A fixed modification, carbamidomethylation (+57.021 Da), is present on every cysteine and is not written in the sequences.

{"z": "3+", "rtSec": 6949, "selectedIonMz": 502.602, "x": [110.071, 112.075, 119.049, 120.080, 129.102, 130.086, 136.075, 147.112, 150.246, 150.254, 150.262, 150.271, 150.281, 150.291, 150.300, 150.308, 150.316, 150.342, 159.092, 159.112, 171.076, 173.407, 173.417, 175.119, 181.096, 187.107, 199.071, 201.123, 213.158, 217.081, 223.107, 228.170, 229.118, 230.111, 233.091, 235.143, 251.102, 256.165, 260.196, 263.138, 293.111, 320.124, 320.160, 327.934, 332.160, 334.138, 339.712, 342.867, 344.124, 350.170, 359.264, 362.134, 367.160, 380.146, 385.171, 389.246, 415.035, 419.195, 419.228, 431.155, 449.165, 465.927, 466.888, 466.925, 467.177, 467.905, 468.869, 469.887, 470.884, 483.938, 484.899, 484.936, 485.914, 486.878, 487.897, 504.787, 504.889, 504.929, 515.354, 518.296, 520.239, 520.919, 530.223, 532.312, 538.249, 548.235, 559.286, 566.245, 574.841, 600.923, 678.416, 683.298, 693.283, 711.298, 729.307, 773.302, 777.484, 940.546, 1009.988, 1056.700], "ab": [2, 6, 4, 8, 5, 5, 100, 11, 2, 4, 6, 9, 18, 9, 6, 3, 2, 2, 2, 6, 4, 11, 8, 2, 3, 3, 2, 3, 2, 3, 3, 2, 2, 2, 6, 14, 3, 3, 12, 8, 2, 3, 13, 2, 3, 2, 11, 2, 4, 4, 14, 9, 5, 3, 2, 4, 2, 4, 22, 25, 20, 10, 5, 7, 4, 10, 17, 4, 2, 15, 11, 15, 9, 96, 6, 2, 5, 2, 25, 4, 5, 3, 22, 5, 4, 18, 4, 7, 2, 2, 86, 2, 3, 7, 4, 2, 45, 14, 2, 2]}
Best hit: ESYSVYVYK(+27.99)VLK, fairly high
Molecular formula: C72H108N14O21
Calculated mass: 1504.7813 Da
Matched intensity: 54%
Matched peaks:
- y1 +K, 147.112
- y2 +L, 260.196
- y3 +V, 359.264
- y4 +K(+27.99), 515.354
- y5 +Y, 678.416
- y5(2+), 339.712
- y6 +V, 777.484
- y6(2+), 389.246
- y7 +Y, 940.546
- b2 +ES, 217.081
- b3 +Y, 380.146
- b4 +S, 467.177
- b5 +V, 566.245
- b6 +Y, 729.307
- y1-H2O, 129.102
- y1-NH3, 130.086
- b2-H2O, 199.071
- b3-H2O, 362.134
- b4-H2O, 449.165
- b5-H2O, 548.235
- b6-H2O, 711.298
- a5, 538.249
- internal SV-CO, 159.112
- internal SV, 187.107
- internal VL, 213.158
- internal SY-CO, 223.107
- internal K(+27.99)V-CO, 228.170
- internal SY-H2O, 233.091
- internal VY-CO, 235.143
- internal SY, 251.102
- internal K(+27.99)V, 256.165
- internal VY, 263.138
- internal YK(+27.99), 320.160
- internal YSV-H2O, 332.160
- internal YSV, 350.170
- internal VYK(+27.99), 419.228
- internal VYK(+27.99)V, 518.296
- internal YK(+27.99)VL, 532.312
- immonium Y, 136.075

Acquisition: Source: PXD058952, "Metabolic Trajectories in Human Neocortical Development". The analysed material came from Homo sapiens. The digesting enzyme was trypsin. Fragment spectra were generated by HCD and measured on Orbitrap Fusion.